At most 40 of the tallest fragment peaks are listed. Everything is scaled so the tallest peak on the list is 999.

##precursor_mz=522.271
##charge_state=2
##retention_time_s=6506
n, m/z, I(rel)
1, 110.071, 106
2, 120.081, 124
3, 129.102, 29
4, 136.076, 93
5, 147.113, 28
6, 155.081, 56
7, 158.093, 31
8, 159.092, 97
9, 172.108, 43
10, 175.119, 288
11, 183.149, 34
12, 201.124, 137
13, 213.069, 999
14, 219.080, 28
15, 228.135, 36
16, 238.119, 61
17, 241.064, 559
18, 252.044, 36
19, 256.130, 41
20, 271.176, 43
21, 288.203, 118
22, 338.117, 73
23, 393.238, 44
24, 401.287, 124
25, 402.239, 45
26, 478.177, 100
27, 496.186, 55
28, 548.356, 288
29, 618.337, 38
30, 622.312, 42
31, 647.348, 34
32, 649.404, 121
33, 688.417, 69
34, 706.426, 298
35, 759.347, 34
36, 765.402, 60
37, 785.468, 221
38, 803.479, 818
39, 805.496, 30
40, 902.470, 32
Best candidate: C(+39.99)PPGTFLLR - 75%
Annotated peaks: y1 at 175.119, y2 at 288.203, y3 at 401.287, y4 at 548.356, y5 at 649.404, y6 at 706.426, y7 at 803.479, y7++ at 402.239, b2 at 241.064, b3 at 338.117, b5 at 496.186, y1-NH3 at 158.093, y2-NH3 at 271.176, y6-H2O at 688.417, y7-H2O at 785.468, y7-H2O++ at 393.238, b5-H2O at 478.177, a2 at 213.069, internal-PG at 155.081, internal-PGT-H2O at 238.119, internal-PGT at 256.130, imm(F) at 120.081

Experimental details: The sample material stems from Bombyx mori. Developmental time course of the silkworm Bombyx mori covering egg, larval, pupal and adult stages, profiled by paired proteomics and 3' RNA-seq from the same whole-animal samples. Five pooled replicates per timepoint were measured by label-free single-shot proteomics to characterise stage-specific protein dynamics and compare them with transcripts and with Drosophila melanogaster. Recorded for this sample: material: whole animal; time: egg, freshly laid (white); stage: egg. Cleaved with trypsin. Note that the data were acquired on Orbitrap Exploris 480 with HCD fragmentation.